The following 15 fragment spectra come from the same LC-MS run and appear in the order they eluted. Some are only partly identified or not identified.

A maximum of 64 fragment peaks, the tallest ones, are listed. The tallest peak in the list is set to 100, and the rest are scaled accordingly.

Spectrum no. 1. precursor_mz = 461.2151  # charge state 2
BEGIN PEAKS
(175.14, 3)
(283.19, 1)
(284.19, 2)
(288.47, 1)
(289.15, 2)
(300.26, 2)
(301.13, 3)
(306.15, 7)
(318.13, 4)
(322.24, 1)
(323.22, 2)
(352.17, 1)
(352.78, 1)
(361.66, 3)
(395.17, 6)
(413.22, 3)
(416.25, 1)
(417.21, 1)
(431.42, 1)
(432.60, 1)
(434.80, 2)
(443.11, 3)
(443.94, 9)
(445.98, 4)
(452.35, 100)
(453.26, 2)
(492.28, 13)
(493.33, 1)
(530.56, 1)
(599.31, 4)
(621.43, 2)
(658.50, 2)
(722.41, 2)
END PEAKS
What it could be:
- QATEWMR: secure
Monoisotopic mass: 920.4174 Da | Organism: Trypanosoma brucei
Assigned peaks:
ion	m/z
y1	175.14
b3-NH3	284.19
b3	301.13
y2	306.15
y5^2	361.66
b4-NH3	413.22
precursor-H2O^2	452.35
y3	492.28
y3 isotope	493.33
b5-NH3	599.31
y4	621.43
y5	722.41

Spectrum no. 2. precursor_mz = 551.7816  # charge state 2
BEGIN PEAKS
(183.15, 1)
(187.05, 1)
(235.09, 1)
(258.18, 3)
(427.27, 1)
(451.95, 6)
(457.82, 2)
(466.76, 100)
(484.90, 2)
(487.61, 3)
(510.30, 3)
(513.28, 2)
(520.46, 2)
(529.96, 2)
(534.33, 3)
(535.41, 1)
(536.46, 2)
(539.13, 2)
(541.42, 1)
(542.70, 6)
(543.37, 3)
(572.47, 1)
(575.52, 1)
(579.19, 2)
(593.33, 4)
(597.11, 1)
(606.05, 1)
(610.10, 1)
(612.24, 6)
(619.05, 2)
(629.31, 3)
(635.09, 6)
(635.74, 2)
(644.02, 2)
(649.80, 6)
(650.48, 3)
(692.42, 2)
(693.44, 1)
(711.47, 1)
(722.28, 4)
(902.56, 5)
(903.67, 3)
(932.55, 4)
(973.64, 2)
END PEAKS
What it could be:
- GLPIEGEMTR: probable
Monoisotopic mass: 1101.5488 Da | Organism: Trypanosoma brucei
Assigned peaks:
ion	m/z
y2-H2O	258.18
y8^2	466.76
b5	510.30
y4	536.46
y5	593.33
y6	722.28
y8	932.55

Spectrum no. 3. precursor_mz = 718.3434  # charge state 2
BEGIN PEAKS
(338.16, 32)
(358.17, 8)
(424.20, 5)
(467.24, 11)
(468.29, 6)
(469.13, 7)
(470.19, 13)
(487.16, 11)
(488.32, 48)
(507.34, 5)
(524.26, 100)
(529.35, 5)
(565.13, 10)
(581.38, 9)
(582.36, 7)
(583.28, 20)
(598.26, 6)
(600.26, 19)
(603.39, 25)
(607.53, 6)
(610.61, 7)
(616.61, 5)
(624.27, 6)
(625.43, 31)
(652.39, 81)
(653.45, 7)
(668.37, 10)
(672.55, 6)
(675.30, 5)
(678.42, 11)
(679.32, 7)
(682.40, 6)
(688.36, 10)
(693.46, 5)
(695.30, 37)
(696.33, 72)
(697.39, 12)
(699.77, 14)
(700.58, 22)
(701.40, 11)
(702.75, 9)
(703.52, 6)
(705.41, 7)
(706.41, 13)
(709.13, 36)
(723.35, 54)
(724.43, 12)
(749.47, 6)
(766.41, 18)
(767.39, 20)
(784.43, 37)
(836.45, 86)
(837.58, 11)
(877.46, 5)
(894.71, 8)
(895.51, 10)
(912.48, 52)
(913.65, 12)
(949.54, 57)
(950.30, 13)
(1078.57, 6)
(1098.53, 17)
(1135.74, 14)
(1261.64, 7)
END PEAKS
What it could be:
- DANGELLAQGEYR: secure
Monoisotopic mass: 1434.6739 Da | Organism: Trypanosoma brucei
Assigned peaks:
ion	m/z
y2	338.16
b4	358.17
y3	467.24
b5-H2O	469.13
b5-NH3	470.19
b5	487.16
y4-NH3	507.34
y4	524.26
b6-NH3	583.28
b6	600.26
y11^2	625.43
y5	652.39
y5 isotope	653.45
b7-H2O	695.30
b7-NH3	696.33
b7-NH3 isotope	697.39
y6-H2O	705.41
y6-NH3	706.41
precursor-H2O^2	709.13
y6	723.35
y6 isotope	724.43
b8-H2O	766.41
b8-NH3	767.39
b8	784.43
y7	836.45
y7 isotope	837.58
b9-NH3	895.51
b9	912.48
b9 isotope	913.65
y8	949.54
y9	1078.57
b11	1098.53
y10	1135.74
b12	1261.64

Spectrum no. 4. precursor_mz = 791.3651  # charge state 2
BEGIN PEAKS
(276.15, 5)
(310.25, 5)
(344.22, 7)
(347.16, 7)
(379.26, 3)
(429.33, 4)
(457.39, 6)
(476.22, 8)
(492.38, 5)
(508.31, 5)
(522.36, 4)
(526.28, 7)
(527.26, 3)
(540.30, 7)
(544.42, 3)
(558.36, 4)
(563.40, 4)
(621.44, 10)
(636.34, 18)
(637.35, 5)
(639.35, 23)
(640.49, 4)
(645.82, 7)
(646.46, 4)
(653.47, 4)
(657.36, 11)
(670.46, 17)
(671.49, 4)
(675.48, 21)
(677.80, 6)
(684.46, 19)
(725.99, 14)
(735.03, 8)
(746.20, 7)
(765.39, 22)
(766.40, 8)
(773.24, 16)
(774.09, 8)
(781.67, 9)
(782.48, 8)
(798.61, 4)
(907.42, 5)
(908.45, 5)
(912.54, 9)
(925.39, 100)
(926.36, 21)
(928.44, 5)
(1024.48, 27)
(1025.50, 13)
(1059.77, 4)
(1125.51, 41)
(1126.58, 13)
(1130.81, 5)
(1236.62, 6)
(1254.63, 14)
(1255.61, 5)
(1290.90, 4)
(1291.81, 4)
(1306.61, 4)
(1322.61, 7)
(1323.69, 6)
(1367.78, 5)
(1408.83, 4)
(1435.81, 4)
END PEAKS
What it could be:
- ITLETVC(+57.02)EC(+57.02)EATR: secure
Monoisotopic mass: 1580.7174 Da | Organism: Trypanosoma brucei
Assigned peaks:
ion	m/z
y2	276.15
b3-H2O	310.25
y3	347.16
a4	429.33
b4	457.39
y4	476.22
b5-H2O	540.30
b5	558.36
y9^2	563.40
y5	636.34
y5 isotope	637.35
b6-H2O	639.35
b6-H2O isotope	640.49
b6	657.36
y11-H2O^2	675.48
y11^2	684.46
y12-H2O^2	725.99
y12^2	735.03
y6	765.39
y6 isotope	766.40
y7-H2O	907.42
y7	925.39
y7 isotope	926.36
b8-H2O	928.44
y8	1024.48
y8 isotope	1025.50
y9	1125.51
y9 isotope	1126.58
y10-H2O	1236.62
y10	1254.63
y10 isotope	1255.61
b11	1306.61
y11	1367.78

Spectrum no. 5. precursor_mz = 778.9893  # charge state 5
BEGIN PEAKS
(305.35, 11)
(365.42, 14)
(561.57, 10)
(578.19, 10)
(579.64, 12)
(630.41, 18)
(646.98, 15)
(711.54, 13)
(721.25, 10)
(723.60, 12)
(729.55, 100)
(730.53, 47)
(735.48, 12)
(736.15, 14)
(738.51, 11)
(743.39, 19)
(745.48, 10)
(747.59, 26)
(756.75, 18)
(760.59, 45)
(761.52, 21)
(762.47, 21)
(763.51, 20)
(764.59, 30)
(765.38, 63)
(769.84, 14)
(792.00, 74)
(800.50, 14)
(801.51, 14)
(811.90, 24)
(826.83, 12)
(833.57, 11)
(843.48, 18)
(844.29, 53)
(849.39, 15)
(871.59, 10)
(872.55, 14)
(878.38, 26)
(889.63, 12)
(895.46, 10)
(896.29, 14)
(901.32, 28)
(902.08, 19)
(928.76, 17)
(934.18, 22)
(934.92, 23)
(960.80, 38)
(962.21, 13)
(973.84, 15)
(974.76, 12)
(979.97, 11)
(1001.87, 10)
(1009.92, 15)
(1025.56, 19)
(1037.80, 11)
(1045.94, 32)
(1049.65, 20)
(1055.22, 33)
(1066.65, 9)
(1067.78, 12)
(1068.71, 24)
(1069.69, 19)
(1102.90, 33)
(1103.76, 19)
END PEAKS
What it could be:
- IIC(+57.02)GTHGAGIVAHQTAVNSSDNPMLSSVTTAAPAADLSR: probable
Monoisotopic mass: 3889.9051 Da | Organism: Trypanosoma brucei
Assigned peaks:
ion	m/z
y7^2	365.42
y7	729.55
y7 isotope	730.53
y8	800.50
b17^2 or y17^2	844.29
b9-H2O or b25^3	849.39
y9	871.59
y21^2 or b21^2	1045.94
b32^3	1055.22
y22^2 or b22^2	1102.90

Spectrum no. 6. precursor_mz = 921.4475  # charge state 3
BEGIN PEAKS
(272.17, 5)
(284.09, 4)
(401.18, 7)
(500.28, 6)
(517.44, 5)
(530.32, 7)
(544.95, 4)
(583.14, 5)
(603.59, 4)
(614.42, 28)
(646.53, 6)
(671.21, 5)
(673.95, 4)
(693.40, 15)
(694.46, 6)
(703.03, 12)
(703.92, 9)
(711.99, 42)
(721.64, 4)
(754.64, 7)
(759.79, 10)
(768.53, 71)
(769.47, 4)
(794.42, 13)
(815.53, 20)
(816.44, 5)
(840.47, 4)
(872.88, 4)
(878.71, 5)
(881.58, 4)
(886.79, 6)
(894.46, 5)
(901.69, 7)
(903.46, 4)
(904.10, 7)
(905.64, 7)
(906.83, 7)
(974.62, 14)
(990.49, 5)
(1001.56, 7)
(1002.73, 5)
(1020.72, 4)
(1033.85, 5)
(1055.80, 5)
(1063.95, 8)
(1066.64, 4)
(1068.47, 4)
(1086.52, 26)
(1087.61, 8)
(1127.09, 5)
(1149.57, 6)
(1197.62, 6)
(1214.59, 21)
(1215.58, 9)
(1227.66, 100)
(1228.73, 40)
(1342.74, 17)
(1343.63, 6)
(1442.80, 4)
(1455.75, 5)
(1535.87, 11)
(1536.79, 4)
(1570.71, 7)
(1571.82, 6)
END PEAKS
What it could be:
- EEPARLPTNPADMIPEGEPDTLNQK: probable
Monoisotopic mass: 2761.3229 Da | Organism: Trypanosoma brucei
Assigned peaks:
ion	m/z
y5	603.59
y11^2	614.42
b12^2	646.53
y12^2	671.21
b13-H2O^2	703.03
b13^2	711.99
b14-H2O^2 or b14-NH3^2	759.79
b14^2	768.53
y7	815.53
y7 isotope	816.44
b16^2	881.58
b8	894.46
b18^2	974.62
b9-H2O	990.49
y9	1001.56
y9 isotope	1002.73
y11	1227.66
y11 isotope	1228.73
b14	1535.87
b14 isotope	1536.79

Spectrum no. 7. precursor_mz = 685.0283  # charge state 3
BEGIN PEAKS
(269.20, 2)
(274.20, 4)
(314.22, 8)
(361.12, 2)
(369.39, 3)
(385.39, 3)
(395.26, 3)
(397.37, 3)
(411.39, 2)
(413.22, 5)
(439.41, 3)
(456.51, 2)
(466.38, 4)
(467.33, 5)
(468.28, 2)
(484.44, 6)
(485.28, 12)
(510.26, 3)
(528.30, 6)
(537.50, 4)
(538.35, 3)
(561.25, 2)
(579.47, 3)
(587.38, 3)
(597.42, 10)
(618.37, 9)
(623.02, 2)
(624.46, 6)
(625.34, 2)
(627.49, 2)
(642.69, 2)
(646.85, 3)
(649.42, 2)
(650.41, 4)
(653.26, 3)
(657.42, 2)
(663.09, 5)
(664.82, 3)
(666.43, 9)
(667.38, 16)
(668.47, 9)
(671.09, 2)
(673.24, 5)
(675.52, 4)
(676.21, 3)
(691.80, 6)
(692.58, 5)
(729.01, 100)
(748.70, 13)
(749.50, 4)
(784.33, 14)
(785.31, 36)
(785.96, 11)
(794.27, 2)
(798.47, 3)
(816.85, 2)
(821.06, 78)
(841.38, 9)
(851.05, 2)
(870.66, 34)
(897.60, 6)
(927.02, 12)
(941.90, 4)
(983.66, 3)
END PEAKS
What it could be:
- SLLVAIPDDEAANVHGYLR: probable
Monoisotopic mass: 2052.0640 Da | Organism: Trypanosoma brucei
Assigned peaks:
ion	m/z
b3	314.22
b4	413.22
b5	484.44
b6	597.42
y17^3	618.37
a7	666.43
y13^2	729.01
y14^2	785.31
y15^2	821.06
y7-NH3	841.38
y16^2	870.66
y17^2	927.02

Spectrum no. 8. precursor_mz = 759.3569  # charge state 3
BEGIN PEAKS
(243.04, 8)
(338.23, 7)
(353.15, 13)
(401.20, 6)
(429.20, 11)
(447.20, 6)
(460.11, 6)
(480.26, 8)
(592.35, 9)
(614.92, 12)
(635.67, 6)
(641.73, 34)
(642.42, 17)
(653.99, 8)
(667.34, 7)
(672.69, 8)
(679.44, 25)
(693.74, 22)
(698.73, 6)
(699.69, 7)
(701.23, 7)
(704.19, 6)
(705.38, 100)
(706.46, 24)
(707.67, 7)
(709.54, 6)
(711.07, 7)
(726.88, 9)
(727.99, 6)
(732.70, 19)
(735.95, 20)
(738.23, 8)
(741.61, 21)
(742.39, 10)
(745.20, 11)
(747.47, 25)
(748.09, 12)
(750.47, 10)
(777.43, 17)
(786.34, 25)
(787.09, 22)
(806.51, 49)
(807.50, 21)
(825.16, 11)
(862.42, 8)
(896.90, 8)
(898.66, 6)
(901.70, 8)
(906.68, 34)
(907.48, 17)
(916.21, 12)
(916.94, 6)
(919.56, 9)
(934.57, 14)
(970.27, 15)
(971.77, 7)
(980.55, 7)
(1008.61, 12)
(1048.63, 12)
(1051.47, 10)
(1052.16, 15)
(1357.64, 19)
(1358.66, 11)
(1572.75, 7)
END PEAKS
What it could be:
- EIGFYNAGDNFELTPQAAYR: probable
Monoisotopic mass: 2275.0546 Da | Organism: Trypanosoma brucei
Assigned peaks:
ion	m/z
b2	243.04
y2	338.23
y6^2	353.15
b4-H2O	429.20
b4	447.20
y4	480.26
b5-H2O	592.35
b11^2	614.92
b12^2	679.44
y6	705.38
y6 isotope	706.46
b13-H2O^2	726.88
b13^2	735.95
y13^2	741.61
b14^2	786.34
y7	806.51
y7 isotope	807.50
y15-H2O^2	825.16
y8-H2O	901.70
y16-H2O^2	906.68
y8	919.56
b17^2	934.57
b18^2	970.27
y18-H2O^2	1008.61
y9	1048.63
b19^2	1051.47
b12	1357.64
b12 isotope	1358.66

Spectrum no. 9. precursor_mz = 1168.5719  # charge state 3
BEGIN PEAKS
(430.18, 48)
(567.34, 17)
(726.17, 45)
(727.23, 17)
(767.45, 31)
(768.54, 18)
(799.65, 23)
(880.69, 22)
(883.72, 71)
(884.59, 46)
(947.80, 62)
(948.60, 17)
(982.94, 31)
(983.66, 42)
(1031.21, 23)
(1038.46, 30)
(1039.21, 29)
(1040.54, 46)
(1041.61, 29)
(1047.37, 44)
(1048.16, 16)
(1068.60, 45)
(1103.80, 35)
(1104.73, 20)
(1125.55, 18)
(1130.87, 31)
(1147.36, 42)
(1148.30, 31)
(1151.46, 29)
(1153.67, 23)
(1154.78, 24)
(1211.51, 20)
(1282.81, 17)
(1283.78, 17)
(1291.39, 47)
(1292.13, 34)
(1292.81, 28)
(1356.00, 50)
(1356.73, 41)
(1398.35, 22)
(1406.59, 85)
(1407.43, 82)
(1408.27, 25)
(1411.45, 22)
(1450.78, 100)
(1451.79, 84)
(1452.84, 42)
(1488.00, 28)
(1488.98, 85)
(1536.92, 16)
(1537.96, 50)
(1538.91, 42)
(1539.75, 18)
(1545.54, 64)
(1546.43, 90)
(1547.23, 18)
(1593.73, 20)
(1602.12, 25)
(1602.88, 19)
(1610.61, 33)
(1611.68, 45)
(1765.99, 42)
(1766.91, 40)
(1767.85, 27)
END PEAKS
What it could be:
- DWLDYTEC(+57.02)QSLQAKPAFPAELC(+57.02)ITVHPSVK: secure
Monoisotopic mass: 3502.6901 Da | Organism: Trypanosoma brucei
Assigned peaks:
ion	m/z
y4	430.18
y5	567.34
y13^2	726.17
y7	767.45
y7 isotope	768.54
y14^2	799.65
y8	880.69
y16^2	883.72
y17^2	947.80
y18^2	982.94
y9	1040.54
y9 isotope	1041.61
y19^2	1047.37
y28^3	1068.60
y20^2	1103.80
y21^2	1147.36
y10	1153.67
b9	1211.51
y11	1282.81
y11 isotope	1283.78
y23^2	1291.39
y24^2	1356.00
y25^2	1406.59
b11	1411.45
y13	1450.78
y13 isotope	1451.79
y26^2	1488.00
b26^2	1537.96
y27^2	1545.54
b13-NH3	1593.73
y28^2	1602.12
b13	1610.61
y16	1765.99
y16 isotope	1766.91

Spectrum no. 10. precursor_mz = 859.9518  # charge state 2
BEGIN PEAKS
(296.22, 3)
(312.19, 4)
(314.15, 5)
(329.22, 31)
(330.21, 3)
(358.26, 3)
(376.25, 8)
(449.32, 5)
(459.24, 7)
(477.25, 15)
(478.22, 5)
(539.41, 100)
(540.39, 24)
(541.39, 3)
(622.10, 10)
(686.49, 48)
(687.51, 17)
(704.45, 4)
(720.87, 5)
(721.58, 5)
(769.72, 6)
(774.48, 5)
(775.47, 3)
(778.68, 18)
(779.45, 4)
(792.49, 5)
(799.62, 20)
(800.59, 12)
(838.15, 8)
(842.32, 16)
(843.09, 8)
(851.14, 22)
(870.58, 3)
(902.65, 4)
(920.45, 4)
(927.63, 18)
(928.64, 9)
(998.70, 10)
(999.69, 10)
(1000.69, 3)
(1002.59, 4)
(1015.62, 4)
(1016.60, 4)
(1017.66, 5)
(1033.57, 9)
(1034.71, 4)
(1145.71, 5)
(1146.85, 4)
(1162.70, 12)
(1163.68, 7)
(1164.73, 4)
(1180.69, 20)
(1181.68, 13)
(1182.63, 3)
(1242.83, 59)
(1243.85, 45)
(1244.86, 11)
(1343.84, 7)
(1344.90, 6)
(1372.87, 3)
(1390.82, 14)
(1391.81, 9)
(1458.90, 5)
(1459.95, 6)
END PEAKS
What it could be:
- YPDTPFAQLFPLPGR: secure
Monoisotopic mass: 1717.8828 Da | Organism: Trypanosoma brucei
Assigned peaks:
ion	m/z
y3-NH3	312.19
y3	329.22
b3-H2O	358.26
b3	376.25
a4	449.32
b4-H2O	459.24
b4	477.25
b4 isotope	478.22
y5	539.41
y5 isotope	540.39
y11^2	622.10
y6	686.49
y6 isotope	687.51
b7-H2O	774.48
b7-H2O isotope	775.47
y14^2	778.68
b7	792.49
y7	799.62
y7 isotope	800.59
precursor-H2O^2	851.14
b8	920.45
y8	927.63
y8 isotope	928.64
y9	998.70
b9-H2O	1015.62
b9	1033.57
b9 isotope	1034.71
y10	1145.71
y10 isotope	1146.85
b10-H2O	1162.70
b10	1180.69
b10 isotope	1181.68
y11	1242.83
y11 isotope	1243.85
y12	1343.84
y12 isotope	1344.90
b12-H2O	1372.87
b12	1390.82
b12 isotope	1391.81
y13	1458.90

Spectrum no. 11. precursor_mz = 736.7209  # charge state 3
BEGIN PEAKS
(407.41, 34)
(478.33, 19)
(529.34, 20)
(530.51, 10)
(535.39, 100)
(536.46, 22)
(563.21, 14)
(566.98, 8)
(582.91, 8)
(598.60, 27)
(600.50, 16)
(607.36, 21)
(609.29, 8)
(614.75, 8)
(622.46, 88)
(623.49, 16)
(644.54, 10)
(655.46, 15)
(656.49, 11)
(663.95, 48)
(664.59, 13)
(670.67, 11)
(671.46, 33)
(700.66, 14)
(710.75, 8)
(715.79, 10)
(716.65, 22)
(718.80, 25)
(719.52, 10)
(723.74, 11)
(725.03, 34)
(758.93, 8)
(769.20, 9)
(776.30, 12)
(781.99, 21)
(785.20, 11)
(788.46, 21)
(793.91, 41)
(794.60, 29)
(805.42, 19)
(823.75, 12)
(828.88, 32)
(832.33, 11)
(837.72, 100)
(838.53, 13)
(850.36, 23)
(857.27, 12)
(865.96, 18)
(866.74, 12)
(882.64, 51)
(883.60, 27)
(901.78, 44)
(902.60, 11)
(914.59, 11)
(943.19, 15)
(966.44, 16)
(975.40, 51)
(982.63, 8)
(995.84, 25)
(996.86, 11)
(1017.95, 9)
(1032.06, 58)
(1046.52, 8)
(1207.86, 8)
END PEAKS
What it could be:
- DRNWVPDASTALFLSGAFLK: probable
Monoisotopic mass: 2207.1375 Da | Organism: Trypanosoma brucei
Assigned peaks:
ion	m/z
y3	407.41
y4	478.33
y5	535.39
y5 isotope	536.46
b11^2	607.36
y6	622.46
y6 isotope	623.49
b5	671.46
b14-H2O^2	785.20
b14^2	793.91
b15^2	837.72
b16^2	865.96
y8	882.64
b17^2	901.78
b18^2	975.40
y9	995.84
y9 isotope	996.86

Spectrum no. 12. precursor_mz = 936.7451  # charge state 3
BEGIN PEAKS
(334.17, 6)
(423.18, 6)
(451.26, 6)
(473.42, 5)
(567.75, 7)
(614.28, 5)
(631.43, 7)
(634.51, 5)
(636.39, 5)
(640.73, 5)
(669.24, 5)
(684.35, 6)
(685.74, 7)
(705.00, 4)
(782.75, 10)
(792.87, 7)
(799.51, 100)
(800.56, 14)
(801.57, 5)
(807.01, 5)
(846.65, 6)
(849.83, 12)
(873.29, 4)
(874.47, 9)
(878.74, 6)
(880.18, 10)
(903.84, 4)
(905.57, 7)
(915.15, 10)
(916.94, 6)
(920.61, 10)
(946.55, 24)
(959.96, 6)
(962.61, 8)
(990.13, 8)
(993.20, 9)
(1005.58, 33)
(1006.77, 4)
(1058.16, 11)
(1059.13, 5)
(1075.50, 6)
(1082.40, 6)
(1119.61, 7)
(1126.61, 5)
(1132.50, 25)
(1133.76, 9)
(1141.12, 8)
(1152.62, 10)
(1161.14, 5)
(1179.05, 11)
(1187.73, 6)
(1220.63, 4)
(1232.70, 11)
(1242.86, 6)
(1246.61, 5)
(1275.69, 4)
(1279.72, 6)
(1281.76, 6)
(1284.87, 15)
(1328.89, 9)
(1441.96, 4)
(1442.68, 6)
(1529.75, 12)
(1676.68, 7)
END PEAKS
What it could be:
- DYDELGNQFDC(+57.02)TAFWFPDNQVVK: probable
Monoisotopic mass: 2807.2173 Da | Organism: Trypanosoma brucei
Assigned peaks:
ion	m/z
y4	473.42
b5	636.39
y6-H2O	684.35
y7	799.51
y7 isotope	800.56
y8	946.55
b16^2	1005.58
b9	1082.40
y9	1132.50
b20^2	1232.70
y10	1279.72
b13	1529.75
b14	1676.68

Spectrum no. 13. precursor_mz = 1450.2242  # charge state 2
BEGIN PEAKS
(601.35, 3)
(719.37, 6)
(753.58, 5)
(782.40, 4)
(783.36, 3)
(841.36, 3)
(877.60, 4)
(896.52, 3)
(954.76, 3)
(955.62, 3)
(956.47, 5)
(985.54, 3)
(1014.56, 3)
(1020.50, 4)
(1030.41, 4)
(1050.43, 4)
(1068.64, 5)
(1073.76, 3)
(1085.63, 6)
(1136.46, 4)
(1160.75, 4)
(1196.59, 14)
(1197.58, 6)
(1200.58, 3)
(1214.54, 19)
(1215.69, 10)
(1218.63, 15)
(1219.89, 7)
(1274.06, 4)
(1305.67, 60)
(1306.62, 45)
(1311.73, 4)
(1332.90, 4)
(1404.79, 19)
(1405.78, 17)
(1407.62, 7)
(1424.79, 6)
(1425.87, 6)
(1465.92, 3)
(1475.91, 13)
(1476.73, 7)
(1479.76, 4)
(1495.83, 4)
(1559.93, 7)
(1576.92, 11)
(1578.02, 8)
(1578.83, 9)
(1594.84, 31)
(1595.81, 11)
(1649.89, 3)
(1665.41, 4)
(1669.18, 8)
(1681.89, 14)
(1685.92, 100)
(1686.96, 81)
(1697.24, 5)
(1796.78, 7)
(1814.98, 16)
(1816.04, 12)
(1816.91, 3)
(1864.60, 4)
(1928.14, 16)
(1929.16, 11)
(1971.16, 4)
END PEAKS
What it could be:
- ADVDAEGNSILEPLAVSPTSTLAWWEK: probable
Monoisotopic mass: 2898.4287 Da | Organism: Trypanosoma brucei
Assigned peaks:
ion	m/z
b6	601.35
y5	719.37
b9-H2O	841.36
y8	1020.50
b11-NH3	1068.64
b11	1085.63
b12-H2O	1196.59
y10-H2O	1200.58
b12	1214.54
b12 isotope	1215.69
y10	1218.63
y11	1305.67
y11 isotope	1306.62
b13	1311.73
y12	1404.79
y12 isotope	1405.78
b14-NH3	1407.62
b14	1424.79
b14 isotope	1425.87
y13	1475.91
y13 isotope	1476.73
b15	1495.83
b16-H2O	1576.92
b16-H2O isotope	1578.02
b16	1594.84
b16 isotope	1595.81
b17	1681.89
y15	1685.92
y15 isotope	1686.96
y16	1814.98
y16 isotope	1816.04
y17	1928.14
y17 isotope	1929.16

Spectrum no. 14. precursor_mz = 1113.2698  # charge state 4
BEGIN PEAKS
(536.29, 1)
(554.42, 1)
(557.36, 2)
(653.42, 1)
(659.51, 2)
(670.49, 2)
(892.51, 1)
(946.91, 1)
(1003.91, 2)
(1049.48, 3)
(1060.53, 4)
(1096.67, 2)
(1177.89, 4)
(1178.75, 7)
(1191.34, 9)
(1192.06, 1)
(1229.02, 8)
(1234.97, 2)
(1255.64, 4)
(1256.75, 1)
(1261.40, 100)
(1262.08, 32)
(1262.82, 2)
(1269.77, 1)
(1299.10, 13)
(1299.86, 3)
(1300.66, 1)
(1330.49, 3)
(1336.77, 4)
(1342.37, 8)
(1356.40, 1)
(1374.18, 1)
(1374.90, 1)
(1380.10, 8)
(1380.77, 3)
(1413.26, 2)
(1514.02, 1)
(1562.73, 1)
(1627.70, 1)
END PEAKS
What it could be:
- DVVNELPNPWYDYVAHALPFPDRDAGYPDEYGDLGQWR: uncertain
Assigned peaks:
ion	m/z
b6	670.49
b18^2	1049.48
y20^2	1177.89
y31^3	1229.02
y32^3	1261.40
y33^3	1299.10
y35^3	1380.10

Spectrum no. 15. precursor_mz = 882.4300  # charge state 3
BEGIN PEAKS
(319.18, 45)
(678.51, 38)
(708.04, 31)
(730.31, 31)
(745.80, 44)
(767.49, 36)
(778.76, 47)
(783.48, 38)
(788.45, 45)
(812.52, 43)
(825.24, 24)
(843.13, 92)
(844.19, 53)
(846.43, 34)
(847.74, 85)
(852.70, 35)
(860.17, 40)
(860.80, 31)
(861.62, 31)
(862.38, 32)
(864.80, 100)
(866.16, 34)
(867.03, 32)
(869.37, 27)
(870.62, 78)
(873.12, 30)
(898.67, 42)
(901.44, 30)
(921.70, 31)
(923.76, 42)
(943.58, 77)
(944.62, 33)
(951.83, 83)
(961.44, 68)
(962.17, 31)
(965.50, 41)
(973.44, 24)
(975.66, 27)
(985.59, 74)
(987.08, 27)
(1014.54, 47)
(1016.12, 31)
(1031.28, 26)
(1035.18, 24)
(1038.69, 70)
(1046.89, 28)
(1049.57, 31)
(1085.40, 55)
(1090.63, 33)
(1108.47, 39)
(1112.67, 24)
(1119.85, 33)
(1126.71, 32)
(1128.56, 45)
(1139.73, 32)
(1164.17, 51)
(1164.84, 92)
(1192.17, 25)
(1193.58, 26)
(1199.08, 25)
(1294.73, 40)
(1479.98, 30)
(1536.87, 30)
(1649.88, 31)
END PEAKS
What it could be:
- GDTEFQALVEFIEGASYDQLISGR: probable
Monoisotopic mass: 2644.2657 Da | Organism: Trypanosoma brucei
Assigned peaks:
ion	m/z
y3	319.18
y14^2	778.76
y7	788.45
y15^2	843.13
b16^2	847.74
b8	862.38
b9	961.44
y18-H2O^2	975.66
b18^2	987.08
y9	1038.69
b10	1090.63
b21^2	1164.17
y23^2	1294.73
b14	1536.87

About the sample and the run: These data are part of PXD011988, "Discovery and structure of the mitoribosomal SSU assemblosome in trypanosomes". Taxonomy: Trypanosoma brucei brucei TREU927. Affinity-purified small subunit assembly intermediate of the Trypanosoma brucei mitochondrial ribosome was analysed by LC-MS/MS to inventory mitoribosomal proteins and maturation factors. The inventory supported a cryo-EM structure. No comparison groups are designed. Reduction (TCEP), alkylation (iodoacetamide), Lys-C and trypsin digestion, Sep-Pak tC18 cleanup; LC-MS/MS on LTQ Orbitrap Elite, 120,000 resolution MS1, ion trap fragmentation. Experimental condition: strain: TREU927; material: affinity-purified mitoribosomal small subunit assembly intermediate. Digestion of the proteins employed trypsin. Instrument used: LTQ Orbitrap Elite. Fragments were measured at unit resolution, so match them within 0.5 m/z.